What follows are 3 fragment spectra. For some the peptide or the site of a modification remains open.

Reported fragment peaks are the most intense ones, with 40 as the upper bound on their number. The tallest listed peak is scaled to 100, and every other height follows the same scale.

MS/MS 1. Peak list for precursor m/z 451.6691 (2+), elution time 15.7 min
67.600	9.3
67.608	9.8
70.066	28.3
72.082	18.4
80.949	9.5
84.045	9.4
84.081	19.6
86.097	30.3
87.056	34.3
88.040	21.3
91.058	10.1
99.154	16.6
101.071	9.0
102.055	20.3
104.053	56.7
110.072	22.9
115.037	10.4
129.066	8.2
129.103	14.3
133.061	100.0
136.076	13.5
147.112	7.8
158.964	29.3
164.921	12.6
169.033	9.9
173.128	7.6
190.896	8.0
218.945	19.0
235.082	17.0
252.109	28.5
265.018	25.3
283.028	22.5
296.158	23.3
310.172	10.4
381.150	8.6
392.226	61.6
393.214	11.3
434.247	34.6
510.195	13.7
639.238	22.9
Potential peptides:
1) NHEEEMN - 0.95
Modifications: none; Elemental formula: C34H51N11O16S; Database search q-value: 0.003; Cleavage: one end was not made by the enzyme
Ions assigned: 84.045 [imm E-H2O], 87.056 [a1], 102.055 [imm E], 104.053 [imm M], 110.072 [imm H], 133.061 [y1], 235.082 [b2-NH3], 252.109 [b2], 381.150 [b3], 510.195 [b4], 639.238 [b5]

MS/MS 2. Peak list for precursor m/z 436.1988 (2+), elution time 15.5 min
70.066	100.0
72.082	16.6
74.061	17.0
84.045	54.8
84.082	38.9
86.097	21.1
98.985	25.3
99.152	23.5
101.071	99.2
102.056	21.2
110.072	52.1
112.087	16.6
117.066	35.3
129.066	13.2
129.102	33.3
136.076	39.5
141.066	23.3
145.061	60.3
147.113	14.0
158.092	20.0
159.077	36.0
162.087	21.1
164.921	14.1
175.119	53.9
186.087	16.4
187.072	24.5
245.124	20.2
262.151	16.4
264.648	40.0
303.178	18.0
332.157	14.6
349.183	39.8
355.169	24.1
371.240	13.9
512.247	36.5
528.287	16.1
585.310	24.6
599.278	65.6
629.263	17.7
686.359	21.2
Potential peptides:
1) SGQSYSSR - 0.99
Modifications: none; Elemental formula: C34H54N12O15; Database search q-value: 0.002; Cleavage: one end was not made by the enzyme
Ions assigned: 84.045 [imm Q-NH3], 101.071 [imm Q], 112.087 [imm R-NH3], 117.066 [a2], 136.076 [imm Y], 145.061 [b2], 158.092 [y1-NH3], 175.119 [y1], 245.124 [a3], 262.151 [y2], 332.157 [y3-NH3], 349.183 [y3], 355.169 [y6-H2O 2+], 512.247 [y4], 599.278 [y5]

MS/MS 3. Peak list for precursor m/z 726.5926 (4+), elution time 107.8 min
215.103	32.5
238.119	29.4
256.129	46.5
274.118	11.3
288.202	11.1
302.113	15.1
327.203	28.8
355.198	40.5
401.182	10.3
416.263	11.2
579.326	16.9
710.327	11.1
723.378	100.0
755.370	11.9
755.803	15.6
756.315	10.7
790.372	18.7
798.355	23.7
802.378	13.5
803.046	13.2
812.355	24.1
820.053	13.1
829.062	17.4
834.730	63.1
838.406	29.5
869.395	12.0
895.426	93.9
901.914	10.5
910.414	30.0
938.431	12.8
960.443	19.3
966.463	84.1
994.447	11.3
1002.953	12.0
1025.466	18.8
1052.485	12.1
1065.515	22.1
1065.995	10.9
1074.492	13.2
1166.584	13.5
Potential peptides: unknown

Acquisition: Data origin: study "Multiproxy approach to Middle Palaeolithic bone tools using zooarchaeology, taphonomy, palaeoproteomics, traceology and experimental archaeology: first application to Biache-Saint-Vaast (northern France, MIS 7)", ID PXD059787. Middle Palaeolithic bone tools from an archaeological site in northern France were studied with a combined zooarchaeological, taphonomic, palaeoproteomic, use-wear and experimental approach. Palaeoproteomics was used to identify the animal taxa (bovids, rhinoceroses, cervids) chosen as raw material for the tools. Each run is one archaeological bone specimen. Proteins were cut into peptides with trypsin. Fragmentation technique: HCD.